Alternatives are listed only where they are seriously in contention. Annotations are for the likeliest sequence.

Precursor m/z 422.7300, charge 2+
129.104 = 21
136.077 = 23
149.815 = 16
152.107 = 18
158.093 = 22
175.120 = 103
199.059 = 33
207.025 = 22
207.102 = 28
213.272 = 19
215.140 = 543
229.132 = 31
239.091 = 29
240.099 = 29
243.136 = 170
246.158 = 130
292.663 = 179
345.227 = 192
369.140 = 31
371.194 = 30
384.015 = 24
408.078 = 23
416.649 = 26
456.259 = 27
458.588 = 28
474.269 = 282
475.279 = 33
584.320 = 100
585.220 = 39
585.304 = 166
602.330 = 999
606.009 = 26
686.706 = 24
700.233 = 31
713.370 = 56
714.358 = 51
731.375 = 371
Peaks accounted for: 175.120 (y1) | 246.158 (y2) | 345.227 (y3) | 474.269 (y4) | 602.330 (y5) | 731.375 (y6) | 243.136 (b2) | 371.194 (b3) | 158.093 (y1-NH3) | 229.132 (y2-NH3) | 456.259 (y4-H2O) | 584.320 (y5-H2O) | 585.304 (y5-NH3) | 292.663 (y5-H2O 2+) | 215.140 (a2)
Sequence: LEQEVAR
Probability correct: 0.90
Molecular formula: C35H61N11O13 | Intensity explained: 84% | Cleavages seen: 6 of 6 | Order taken from the database: none

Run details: Sampled organism(s): Homo sapiens. Digestion: trypsin. Fragmented using HCD.